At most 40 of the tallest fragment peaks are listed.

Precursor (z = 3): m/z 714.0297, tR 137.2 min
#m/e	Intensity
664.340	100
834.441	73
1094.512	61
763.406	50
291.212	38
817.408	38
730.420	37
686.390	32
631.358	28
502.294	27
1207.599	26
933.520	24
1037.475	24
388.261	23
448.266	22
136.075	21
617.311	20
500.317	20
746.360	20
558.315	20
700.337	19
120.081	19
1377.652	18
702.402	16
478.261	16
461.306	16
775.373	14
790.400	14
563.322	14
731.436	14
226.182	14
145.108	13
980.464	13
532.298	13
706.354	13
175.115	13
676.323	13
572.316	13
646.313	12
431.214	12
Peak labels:
* 664.340 = b5
* 834.441 = b7
* 1094.512 = y10
* 763.406 = b6
* 817.408 = y7
* 502.294 = y4
* 1207.599 = y11
* 933.520 = b8
* 1037.475 = y9
* 448.266 = b3
* 136.075 = immonium Y
* 746.360 = y6
* 120.081 = immonium F
* 145.108 = cleaved tag
* 980.464 = y8
Shortlist:
1. [+144.1021]-FGVTDVAVLGGYAEDEVVR (confidence 99%)
Error: -13.9 ppm
Matched intensity: 54%
Backbone bonds with an ion: 11 of 18
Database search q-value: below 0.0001
Source protein: Copper-translocating P-type ATPase (AFE_2439, B7J6X9)
Position in protein: 374-392
Species: Acidithiobacillus ferrooxidans
Neutral mass: 2139.067 Da
Residues whose order the peaks leave open: F1-V3, T4-D5, E14-D15, E16-R19

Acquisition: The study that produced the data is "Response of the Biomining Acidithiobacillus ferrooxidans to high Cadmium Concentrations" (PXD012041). Sample: Acidithiobacillus ferrooxidans ATCC 53993. The sample: strain: ATCC 53993; material: cells; itraq mix: control (114), adapted to 100 mM CdSO4 (115), 60 min shock in 75 mM CdSO4 (116). Proteins were proteolysed with trypsin. MS used: TripleTOF 5600.